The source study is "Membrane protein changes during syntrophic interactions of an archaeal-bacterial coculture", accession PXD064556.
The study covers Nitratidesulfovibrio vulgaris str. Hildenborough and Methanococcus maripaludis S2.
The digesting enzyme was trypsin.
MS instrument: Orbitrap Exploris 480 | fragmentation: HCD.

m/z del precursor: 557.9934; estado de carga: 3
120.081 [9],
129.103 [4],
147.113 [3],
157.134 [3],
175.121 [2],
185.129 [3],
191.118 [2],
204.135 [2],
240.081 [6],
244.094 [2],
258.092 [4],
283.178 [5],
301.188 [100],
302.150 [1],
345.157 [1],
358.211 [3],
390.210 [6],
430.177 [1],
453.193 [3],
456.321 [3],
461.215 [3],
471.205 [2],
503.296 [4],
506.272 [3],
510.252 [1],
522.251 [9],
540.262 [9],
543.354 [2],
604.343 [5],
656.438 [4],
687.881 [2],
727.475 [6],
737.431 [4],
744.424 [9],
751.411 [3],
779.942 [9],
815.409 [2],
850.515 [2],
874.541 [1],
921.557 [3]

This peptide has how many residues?
It contains 16 residues.

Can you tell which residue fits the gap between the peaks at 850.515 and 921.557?
Between the peaks lies a gap of 71.042, matching alanine (A), for which the residue mass is 71.037.

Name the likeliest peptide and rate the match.
IALARPDIAFTLSAGR
How sure: 0.99

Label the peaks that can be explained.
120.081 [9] Imm-F,
129.103 [4] n/a,
147.113 [3] n/a,
157.134 [3] a2,
175.121 [2] y1,
185.129 [3] b2,
191.118 [2] n/a,
204.135 [2] n/a,
240.081 [6] n/a,
244.094 [2] n/a,
258.092 [4] n/a,
283.178 [5] n/a,
301.188 [100] n/a,
302.150 [1] n/a,
345.157 [1] n/a,
358.211 [3] n/a,
390.210 [6] y4,
430.177 [1] n/a,
453.193 [3] n/a,
456.321 [3] n/a,
461.215 [3] n/a,
471.205 [2] n/a,
503.296 [4] y5,
506.272 [3] n/a,
510.252 [1] n/a,
522.251 [9] n/a,
540.262 [9] n/a,
543.354 [2] n/a,
604.343 [5] y6,
656.438 [4] n/a,
687.881 [2] y13(2+),
727.475 [6] n/a,
737.431 [4] b7,
744.424 [9] y14(2+),
751.411 [3] y7,
779.942 [9] y15(2+),
815.409 [2] n/a,
850.515 [2] b8,
874.541 [1] n/a,
921.557 [3] b9

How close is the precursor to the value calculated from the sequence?
The computed m/z is 557.9895; the error is therefore +6.9 ppm.